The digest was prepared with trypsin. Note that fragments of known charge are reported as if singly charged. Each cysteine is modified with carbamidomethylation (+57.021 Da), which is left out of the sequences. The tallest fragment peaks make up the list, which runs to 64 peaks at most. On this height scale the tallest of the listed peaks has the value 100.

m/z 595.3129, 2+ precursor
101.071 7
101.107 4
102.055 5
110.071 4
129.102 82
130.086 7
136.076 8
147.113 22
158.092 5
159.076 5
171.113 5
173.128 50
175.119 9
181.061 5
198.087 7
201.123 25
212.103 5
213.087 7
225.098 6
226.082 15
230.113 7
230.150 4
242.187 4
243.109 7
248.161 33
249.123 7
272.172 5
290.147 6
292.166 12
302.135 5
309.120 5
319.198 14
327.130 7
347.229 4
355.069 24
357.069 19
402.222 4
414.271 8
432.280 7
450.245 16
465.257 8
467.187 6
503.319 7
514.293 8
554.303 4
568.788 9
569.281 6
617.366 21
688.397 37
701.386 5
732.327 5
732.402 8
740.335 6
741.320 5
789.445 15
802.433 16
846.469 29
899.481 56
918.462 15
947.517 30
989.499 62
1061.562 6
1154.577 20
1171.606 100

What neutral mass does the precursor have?
Take the m/z, subtract 1.00728, multiply what remains by 2, and you get 1188.611 Da.

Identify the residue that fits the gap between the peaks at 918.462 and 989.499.
Between the peaks lies a gap of 71.037, matching alanine (A), for which the residue mass is 71.037.

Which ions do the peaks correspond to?
y1-H2O+ 129.102, y9+ 989.499, a2+ 173.128, b2+ 201.123, y1+ 147.113, y5+ 617.366, y8+ 918.462, y6+ 732.402, Imm-Q 101.071, y1-NH3+ 130.086, int. DVS 302.135, Imm-K 101.107, y7++ 402.222

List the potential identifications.
SIADADVSQRK
Confidence in the match: 99%

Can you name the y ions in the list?
y1, y5, y6, y7, y8 and y9.